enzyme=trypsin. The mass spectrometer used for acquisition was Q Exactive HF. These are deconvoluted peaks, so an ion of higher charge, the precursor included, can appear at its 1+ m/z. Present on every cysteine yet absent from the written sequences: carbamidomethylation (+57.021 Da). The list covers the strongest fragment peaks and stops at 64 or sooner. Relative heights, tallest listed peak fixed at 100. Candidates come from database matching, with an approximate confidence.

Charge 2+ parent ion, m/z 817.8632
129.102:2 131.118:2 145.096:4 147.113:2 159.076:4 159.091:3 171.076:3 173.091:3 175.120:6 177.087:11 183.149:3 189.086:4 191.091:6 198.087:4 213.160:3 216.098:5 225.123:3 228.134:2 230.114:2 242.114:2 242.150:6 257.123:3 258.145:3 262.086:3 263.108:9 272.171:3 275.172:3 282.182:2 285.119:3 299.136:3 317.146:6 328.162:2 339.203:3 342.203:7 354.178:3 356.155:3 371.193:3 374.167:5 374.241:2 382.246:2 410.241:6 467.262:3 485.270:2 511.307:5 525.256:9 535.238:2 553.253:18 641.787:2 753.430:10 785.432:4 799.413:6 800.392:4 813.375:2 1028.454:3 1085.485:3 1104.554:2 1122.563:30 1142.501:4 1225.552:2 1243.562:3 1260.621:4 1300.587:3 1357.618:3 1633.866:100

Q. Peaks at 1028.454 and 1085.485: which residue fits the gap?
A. That is a gap of 57.031, so it matches glycine (G) (residue mass 57.021).

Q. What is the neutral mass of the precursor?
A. (m/z − 1.00728) × 2 = 1633.712 Da.

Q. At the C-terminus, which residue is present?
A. Alanine, symbol A.

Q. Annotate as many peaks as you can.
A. 177.09 y2 +SA | 173.09 b2 +TA | 230.11 b3 +G | 553.25 b5 +WH | 813.38 b7 +PY | 1028.45 b10 +GGT | 1085.49 b11 +G | 1142.50 b12 +G | 1243.56 b13 +T | 1300.59 b14 +G | 1357.62 b15 +G | 159.08 y2-H2O | 317.15 y4-H2O | 374.17 y5-H2O | 535.24 b5-H2O | 1225.55 b13-H2O | 641.79 b14-H2O^2 | 145.10 a2 | 525.26 a5 | 198.09 int. GGT-H2O | 216.10 int. GGT | 159.09 imm W

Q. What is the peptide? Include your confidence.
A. TAGWHPYGGTGGTGGTSA
Confidence: high, 99%

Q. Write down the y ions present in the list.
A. y2.

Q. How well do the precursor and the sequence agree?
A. The expected m/z is 817.8633, making the error -0.2 ppm.